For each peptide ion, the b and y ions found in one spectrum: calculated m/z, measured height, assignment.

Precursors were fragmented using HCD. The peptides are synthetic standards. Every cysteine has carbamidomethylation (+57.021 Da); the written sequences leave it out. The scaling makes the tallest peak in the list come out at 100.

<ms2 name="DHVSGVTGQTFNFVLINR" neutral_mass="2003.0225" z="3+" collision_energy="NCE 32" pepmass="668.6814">
<mass_to_charge>175.119 614.398 402.246 761.467 515.330 875.510 881.411 253.093 696.331 595.283 352.162 441.209 1129.527 915.463 801.899 491.733 695.823 1022.578 982.459 496.215 753.353 348.669 1123.626 127.050 439.194</mass_to_charge>
<y>100 80 68 63 62 50 48 45 40 36 32 23 16 14 14 10 9 9 8 8 8 7 6 3 3</y>
<assignment>"y1" "y5" "y3" "y6" "y4" "y7" "b9" "b2" "b7" "b6" "b3" "b9^2" "b11" "b17^2" "b15^2" "b10^2" "b13^2" "y8" "b10" "b5" "b8" "b7^2" "y9" "b2^2" "b4"</assignment>
</ms2>

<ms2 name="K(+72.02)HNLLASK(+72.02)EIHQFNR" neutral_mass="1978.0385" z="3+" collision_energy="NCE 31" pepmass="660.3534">
<mass_to_charge>338.182 175.119 701.348 651.333 564.289 436.230 452.225 943.474 351.178 1301.660 572.299 708.386 407.720 289.162 707.875 814.432 1143.591 1278.705 678.393 1230.623 1165.621 472.241 836.462 1414.744</mass_to_charge>
<y>100 98 90 79 45 44 44 35 30 29 29 27 19 15 14 13 11 7 5 3 3 2 2 1</y>
<assignment>"b2" "y1" "y5" "y10^2" "y4" "y3" "b3" "y7" "y5^2" "y10" "y8^2" "b11^2" "y6^2" "y2" "y11^2" "y6" "y8" "b10" "b5" "y9" "b9" "y7^2" "b7" "y11"</assignment>
</ms2>

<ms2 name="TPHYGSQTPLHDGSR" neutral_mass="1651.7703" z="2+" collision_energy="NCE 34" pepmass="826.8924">
<mass_to_charge>727.842 1154.555 1317.618 319.172 781.395 336.167 1454.677 882.443 776.369 1097.533 659.313 434.199 571.258 1010.501 499.230 175.119 1334.612 199.108 872.390 771.342 684.342</mass_to_charge>
<y>100 91 68 50 38 23 16 16 13 12 10 9 8 7 6 5 4 3 3 3 2</y>
<assignment>"y13^2" "y11" "y12" "y3" "y7" "b3" "y13" "y8" "y14^2" "y10" "y12^2" "y4" "y5" "y9" "b4" "y1" "b12" "b2" "b8" "b7" "y6"</assignment>
</ms2>

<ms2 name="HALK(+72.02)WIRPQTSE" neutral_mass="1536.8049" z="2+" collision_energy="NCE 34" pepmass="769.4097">
<mass_to_charge>209.103 1329.716 1400.753 1016.516 1216.632 717.353 830.437 322.187 522.303 561.251 708.383 977.568 235.092 148.060 601.843 652.367 821.467</mass_to_charge>
<y>100 72 48 44 41 24 24 16 15 15 8 8 5 4 4 4 3</y>
<assignment>"b2" "y10" "y11" "y8" "y9" "y6" "y7" "b3" "b4" "y5" "b5" "b7" "y2" "y1" "b9^2" "b10^2" "b6"</assignment>
</ms2>

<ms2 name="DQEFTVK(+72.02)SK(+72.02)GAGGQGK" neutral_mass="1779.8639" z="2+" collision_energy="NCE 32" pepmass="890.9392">
<mass_to_charge>244.093 1061.559 373.135 861.442 574.294 446.236 1261.675 1160.627 774.410 204.134 517.273 389.214 1408.743 520.204 621.251 332.193 720.320 1537.786 147.113 431.225 531.283 920.436 1264.606 789.376 704.875 668.325 580.817 1007.468 504.238 1207.584 604.296</mass_to_charge>
<y>100 96 80 76 70 43 39 33 29 27 18 17 16 11 11 8 8 6 6 2 2 2 2 2 1 1 1 1 1 1 1</y>
<assignment>"b2" "y10" "b3" "y9" "y7" "y5" "y12" "y11" "y8" "y2" "y6" "y4" "y13" "b4" "b5" "y3" "b6" "y14" "y1" "y9^2" "y10^2" "b7" "b10" "b14^2" "y13^2" "b11^2" "y11^2" "b8" "b8^2" "b9" "b9^2"</assignment>
</ms2>

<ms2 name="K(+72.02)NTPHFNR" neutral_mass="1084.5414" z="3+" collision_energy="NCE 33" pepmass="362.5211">
<mass_to_charge>436.230 287.148 573.289 175.119 670.342 335.675 289.162 416.214 315.166</mass_to_charge>
<y>100 62 57 57 55 32 18 8 7</y>
<assignment>"y3" "y4^2" "y4" "y1" "y5" "y5^2" "y2" "b3" "b2"</assignment>
</ms2>

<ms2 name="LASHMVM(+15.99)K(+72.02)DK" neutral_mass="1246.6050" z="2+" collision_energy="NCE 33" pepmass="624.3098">
<mass_to_charge>839.400 532.249 488.733 708.360 567.768 185.128 147.113 609.291 540.260 462.256 1063.491 262.140 409.219 639.328 976.459 420.204 986.480 1101.507 786.364 272.160 1134.528 493.744</mass_to_charge>
<y>100 94 84 63 48 44 43 36 31 29 29 29 27 27 24 12 10 10 9 7 5 3</y>
<assignment>"y6" "y8^2" "y7^2" "y5" "y9^2" "b2" "y1" "y4" "b5" "y3" "y8" "y2" "b4" "b6" "y7" "y6^2" "b8" "b9" "b7" "b3" "y9" "b8^2"</assignment>
</ms2>

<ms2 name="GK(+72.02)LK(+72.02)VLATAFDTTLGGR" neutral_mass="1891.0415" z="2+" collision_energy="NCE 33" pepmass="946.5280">
<mass_to_charge>1222.643 258.145 1109.559 1321.711 1038.521 604.341 371.229 937.474 1521.827 571.345 866.437 175.119 719.368 289.162 670.413 1634.911 402.246 503.294 783.497 232.140 854.535 469.241</mass_to_charge>
<y>100 82 78 66 56 48 44 33 22 21 21 16 13 11 11 9 5 5 3 3 2 1</y>
<assignment>"y12" "b2" "y11" "y13" "y10" "y6" "b3" "y9" "y14" "b4" "y8" "y1" "y7" "y3" "b5" "y15" "y4" "y5" "b6" "y2" "b7" "y9^2"</assignment>
</ms2>

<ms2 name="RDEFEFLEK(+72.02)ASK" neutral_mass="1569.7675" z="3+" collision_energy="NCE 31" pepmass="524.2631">
<mass_to_charge>147.113 677.289 634.341 401.178 747.425 824.357 548.246 505.298 234.145 305.182 894.493 374.216 272.135 669.322 1023.536 937.441 274.627</mass_to_charge>
<y>100 53 51 31 30 26 23 21 17 15 8 6 4 2 2 1 1</y>
<assignment>"y1" "b5" "y5" "b3" "y6" "b6" "b4" "y4" "y2" "y3" "y7" "y6^2" "b2" "b10^2" "y8" "b7" "b4^2"</assignment>
</ms2>

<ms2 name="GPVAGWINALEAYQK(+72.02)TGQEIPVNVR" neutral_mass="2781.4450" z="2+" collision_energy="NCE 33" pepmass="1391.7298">
<mass_to_charge>584.352 1011.558 1112.606 1674.881 697.436 1603.844 1312.722 1440.781 568.288 1803.924 175.119 681.372 388.230 254.150 155.081 1917.008 826.478 325.187 1988.045 382.208 866.452 274.187 954.537 979.536 795.415 1108.579 487.299 1179.616</mass_to_charge>
<y>100 22 22 21 19 18 17 17 15 14 14 10 10 10 10 9 8 8 6 5 5 4 4 3 3 2 2 2</y>
<assignment>"y5" "y9" "y10" "y14" "y6" "y13" "y11" "y12" "b6" "y15" "y1" "b7" "y3" "b3" "b2" "y16" "y7" "b4" "y17" "b5" "b9" "y2" "y8" "b10" "b8" "b11" "y4" "b12"</assignment>
</ms2>

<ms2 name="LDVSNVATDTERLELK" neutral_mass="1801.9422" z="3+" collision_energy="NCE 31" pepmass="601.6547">
<mass_to_charge>147.113 738.389 229.118 845.436 588.317 637.851 260.197 787.923 694.873 888.515 1016.490 1104.589 1175.627 389.239 444.761 658.425 651.320 1003.542 552.798 1388.738 1274.695 415.219 800.415 707.862 915.442 394.237</mass_to_charge>
<y>100 60 57 32 26 23 18 18 15 14 12 11 10 10 7 7 6 6 5 3 3 2 1 1 1 1</y>
<assignment>"y1" "y13^2" "b2" "y15^2" "y10^2" "y11^2" "y2" "y14^2" "y12^2" "y7" "b10" "y9" "y10" "y3" "y7^2" "y5" "b12^2" "y8" "y9^2" "y12" "y11" "b4" "b8" "b13^2" "b9" "y6^2"</assignment>
</ms2>